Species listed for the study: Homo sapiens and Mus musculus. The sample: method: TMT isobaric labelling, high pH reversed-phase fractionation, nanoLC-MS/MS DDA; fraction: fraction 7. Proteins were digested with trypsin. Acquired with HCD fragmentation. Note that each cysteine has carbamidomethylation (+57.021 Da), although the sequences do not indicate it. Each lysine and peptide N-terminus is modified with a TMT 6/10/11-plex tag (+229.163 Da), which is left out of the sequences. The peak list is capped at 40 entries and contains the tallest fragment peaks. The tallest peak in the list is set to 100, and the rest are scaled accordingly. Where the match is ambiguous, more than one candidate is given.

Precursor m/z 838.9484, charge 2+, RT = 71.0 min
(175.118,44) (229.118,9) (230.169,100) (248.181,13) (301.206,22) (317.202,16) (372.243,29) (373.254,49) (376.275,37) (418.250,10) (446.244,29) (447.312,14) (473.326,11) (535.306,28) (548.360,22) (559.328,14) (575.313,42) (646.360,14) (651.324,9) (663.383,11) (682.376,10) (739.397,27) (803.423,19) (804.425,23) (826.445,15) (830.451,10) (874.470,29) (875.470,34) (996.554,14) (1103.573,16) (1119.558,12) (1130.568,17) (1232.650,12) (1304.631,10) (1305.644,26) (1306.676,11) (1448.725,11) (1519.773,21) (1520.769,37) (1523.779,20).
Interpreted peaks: {"y1 +R": 175.118, "y3 +VV": 373.254, "y5 +SD": 575.313, "y7 +LD": 803.423, "b1 +S": 317.202, "b2 +E": 446.244, "b3 +L": 559.328, "b4 +S": 646.360, "b6 +LD": 874.470, "b10": 1304.631, "a2": 418.250, "intact tag": 230.169}
Possible sequences:
  SELSLDLDSDVVR, 0.99
Mods: only the fixed ones; Calculated mass: 1675.8831 Da; Share of listed intensity explained: 42%; Cleavages seen: 8 of 12
Probable second peptide in the scan: AAYFGIYDTAK [z=2] - b2 372.243, y1 376.275, y2 447.312, b3 535.306, y3 548.360, y4 663.383, b4 682.376, b5 739.397, y5 826.445, y7 996.554, b8 1130.568, y9 1306.676